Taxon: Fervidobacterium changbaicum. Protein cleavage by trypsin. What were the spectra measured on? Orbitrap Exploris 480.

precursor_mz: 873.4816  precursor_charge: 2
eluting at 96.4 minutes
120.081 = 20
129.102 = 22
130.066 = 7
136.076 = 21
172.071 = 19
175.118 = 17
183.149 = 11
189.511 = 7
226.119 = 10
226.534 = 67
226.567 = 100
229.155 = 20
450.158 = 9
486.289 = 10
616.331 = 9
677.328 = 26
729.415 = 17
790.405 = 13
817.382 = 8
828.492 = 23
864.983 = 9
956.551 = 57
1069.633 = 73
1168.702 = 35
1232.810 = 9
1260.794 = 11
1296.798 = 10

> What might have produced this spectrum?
{"GNYDKVIQVIENVVR": "99%"}

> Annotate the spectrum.
y1 = 175.118, y5 = 616.331, y6 = 729.415, y7 = 828.492, y8 = 956.551, y9 = 1069.633, y10 = 1168.702, y11 = 1296.798, b2 = 172.071, b4 = 450.158, b6 = 677.328, b7 = 790.405, imm(Y) = 136.076